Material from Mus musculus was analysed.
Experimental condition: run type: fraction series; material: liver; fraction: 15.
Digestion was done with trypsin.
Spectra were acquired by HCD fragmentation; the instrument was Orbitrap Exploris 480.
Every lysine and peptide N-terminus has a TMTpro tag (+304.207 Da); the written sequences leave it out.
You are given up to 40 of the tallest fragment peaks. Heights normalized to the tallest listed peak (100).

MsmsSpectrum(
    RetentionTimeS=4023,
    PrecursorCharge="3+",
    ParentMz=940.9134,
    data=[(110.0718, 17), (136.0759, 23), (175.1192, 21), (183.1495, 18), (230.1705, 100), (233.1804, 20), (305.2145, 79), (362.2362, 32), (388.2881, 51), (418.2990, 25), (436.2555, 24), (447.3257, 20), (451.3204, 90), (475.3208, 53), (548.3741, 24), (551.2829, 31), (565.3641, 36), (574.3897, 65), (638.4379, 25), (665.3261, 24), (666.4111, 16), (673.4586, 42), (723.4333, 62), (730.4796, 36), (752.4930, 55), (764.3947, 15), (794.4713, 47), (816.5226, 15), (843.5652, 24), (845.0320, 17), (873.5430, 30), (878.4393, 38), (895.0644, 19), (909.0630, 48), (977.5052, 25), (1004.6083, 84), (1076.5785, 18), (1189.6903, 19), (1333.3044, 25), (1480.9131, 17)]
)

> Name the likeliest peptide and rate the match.
GIVVGIKLDQGGAPLAGTNK
Confidence in the match: 99%
Other possibilities: n/a

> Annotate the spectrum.
451.3204 is y1, 1004.6083 is y7, 305.2145 is whole tag, 574.3897 is b3, 723.4333 is y4, 752.4930 is b9++, 475.3208 is b2, 909.0630 is b13++, 794.4713 is y5, 673.4586 is b4, 565.3641 is y2, 730.4796 is b5, 362.2362 is b1, 873.5430 is b12++, 638.4379 is b7++, 843.5652 is b6, 447.3257 is a2, 1189.6903 is y10, 845.0320 is b11++, 666.4111 is y3, 816.5226 is b10++